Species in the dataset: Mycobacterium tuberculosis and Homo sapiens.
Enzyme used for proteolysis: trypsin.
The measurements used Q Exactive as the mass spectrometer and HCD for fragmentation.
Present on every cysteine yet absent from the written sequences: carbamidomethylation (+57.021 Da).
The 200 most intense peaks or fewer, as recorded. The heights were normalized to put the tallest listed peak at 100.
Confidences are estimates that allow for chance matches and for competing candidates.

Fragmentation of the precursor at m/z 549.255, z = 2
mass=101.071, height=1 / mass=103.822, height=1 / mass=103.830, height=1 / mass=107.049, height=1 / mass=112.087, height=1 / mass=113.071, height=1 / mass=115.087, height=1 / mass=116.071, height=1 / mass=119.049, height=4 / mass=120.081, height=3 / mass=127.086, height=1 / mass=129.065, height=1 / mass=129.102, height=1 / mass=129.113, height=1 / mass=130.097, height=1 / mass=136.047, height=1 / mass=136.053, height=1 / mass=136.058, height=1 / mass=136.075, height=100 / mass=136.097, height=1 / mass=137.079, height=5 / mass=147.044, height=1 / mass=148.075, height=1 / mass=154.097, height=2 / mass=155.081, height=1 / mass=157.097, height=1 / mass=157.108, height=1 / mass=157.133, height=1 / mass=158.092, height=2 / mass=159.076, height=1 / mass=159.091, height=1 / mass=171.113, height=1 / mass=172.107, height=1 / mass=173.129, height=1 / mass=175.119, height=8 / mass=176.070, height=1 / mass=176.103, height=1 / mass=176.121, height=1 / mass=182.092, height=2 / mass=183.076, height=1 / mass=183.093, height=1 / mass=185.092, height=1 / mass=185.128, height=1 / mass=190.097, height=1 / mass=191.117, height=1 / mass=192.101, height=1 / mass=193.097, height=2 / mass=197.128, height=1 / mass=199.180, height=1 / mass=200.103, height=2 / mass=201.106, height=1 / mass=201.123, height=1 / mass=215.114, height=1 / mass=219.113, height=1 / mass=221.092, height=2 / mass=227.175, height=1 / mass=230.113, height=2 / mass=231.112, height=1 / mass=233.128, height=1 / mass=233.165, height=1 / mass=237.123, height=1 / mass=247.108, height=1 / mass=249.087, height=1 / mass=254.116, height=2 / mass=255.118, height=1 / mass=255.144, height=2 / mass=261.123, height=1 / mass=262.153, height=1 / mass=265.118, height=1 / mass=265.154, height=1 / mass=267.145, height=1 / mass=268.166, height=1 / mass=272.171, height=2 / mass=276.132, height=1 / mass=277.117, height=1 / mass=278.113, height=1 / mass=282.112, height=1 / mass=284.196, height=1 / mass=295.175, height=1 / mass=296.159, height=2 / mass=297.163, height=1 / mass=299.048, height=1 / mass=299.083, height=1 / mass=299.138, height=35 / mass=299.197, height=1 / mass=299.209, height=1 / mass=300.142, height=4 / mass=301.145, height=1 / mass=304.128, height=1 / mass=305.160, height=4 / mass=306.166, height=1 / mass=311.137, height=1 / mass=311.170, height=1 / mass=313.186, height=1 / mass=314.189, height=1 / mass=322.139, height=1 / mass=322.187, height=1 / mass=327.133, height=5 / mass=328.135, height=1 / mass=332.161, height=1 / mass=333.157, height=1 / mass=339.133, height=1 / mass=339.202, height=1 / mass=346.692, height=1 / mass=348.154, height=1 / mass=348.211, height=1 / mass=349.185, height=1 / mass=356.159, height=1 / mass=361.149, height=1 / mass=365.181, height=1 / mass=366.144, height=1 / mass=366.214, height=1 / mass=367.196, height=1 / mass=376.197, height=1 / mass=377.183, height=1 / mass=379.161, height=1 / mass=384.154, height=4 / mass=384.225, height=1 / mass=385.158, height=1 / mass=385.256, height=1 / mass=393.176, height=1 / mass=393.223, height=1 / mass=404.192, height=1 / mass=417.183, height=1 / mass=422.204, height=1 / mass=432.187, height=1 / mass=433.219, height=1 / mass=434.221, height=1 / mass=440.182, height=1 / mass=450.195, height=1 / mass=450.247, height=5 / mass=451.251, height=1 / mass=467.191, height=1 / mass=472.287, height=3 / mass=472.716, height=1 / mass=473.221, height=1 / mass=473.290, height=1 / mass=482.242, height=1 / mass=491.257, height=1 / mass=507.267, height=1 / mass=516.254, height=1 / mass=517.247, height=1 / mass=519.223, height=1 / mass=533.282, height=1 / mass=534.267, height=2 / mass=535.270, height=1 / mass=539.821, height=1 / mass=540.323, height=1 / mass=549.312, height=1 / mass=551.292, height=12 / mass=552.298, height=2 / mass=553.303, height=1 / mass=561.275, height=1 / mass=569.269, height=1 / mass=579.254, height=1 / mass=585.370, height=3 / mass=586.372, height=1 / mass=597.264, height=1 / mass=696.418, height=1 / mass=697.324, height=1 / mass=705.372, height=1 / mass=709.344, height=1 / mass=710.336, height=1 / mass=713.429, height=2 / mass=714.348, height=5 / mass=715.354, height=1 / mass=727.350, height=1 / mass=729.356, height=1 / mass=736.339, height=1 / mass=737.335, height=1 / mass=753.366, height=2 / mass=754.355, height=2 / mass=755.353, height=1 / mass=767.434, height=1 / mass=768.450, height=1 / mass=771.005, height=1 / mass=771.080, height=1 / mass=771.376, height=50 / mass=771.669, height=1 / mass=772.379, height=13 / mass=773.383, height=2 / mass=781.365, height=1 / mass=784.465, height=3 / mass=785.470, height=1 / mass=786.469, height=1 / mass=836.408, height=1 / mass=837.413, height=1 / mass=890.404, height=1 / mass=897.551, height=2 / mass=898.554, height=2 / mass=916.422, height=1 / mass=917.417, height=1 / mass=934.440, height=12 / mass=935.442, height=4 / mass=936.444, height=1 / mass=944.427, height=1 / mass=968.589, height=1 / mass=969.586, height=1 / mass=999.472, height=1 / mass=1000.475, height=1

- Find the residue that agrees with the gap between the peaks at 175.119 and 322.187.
  Peak-to-peak difference 147.068; matches phenylalanine (F), residue mass 147.068.

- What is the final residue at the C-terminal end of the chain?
  Arginine [R].

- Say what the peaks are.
  175.119 (y1 +R), 322.187 (y2 +F), 393.223 (y3 +A), 450.247 (y4 +G), 551.292 (y5 +T), 771.376 (y7 +GY), 934.440 (y8 +Y), 327.133 (b2 +YY), 384.154 (b3 +G), 157.108 (y1-H2O), 158.092 (y1-NH3), 305.160 (y2-NH3), 376.197 (y3-NH3), 433.219 (y4-NH3), 533.282 (y5-H2O), 534.267 (y5-NH3), 267.145 (y5-H2O^2), 697.324 (y6-NH3), 753.366 (y7-H2O), 754.355 (y7-NH3), 377.183 (y7-H2O^2), 916.422 (y8-H2O), 917.417 (y8-NH3), 366.144 (b3-H2O), 299.138 (a2), 356.159 (a3), 101.071 (internal GA-CO), 129.065 (internal GA), 159.076 (internal TG), 191.117 (internal AF-CO), 193.097 (internal YG-CO), 219.113 (internal AF), 221.092 (internal YG), 230.113 (internal TGA), 237.123 (internal YT-CO), 247.108 (internal YT-H2O), 265.118 (internal YT), 276.132 (internal GAF), 304.128 (internal GYT-H2O), 322.139 (internal GYT), 379.161 (internal GYTG), 393.176 (internal YTGA), 112.087 (imm. R-NH3), 120.081 (imm. F), 129.113 (imm. R), 136.075 (imm. Y), 137.079 (imm. Y M+1), 176.121 (y1 M+1), 300.142 (a2 M+1), 301.145 (a2 M+2), 306.166 (y2-NH3 M+1), 328.135 (b2 M+1), 385.158 (b3 M+1), 434.221 (y4-NH3 M+1), 451.251 (y4 M+1), 535.270 (y5-NH3 M+1), 552.298 (y5 M+1), 553.303 (y5 M+2), 755.353 (y7-NH3 M+1), 772.379 (y7 M+1), 773.383 (y7 M+2), 935.442 (y8 M+1), 936.444 (y8 M+2)

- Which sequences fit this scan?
  YYGYTGAFR (high, 99%)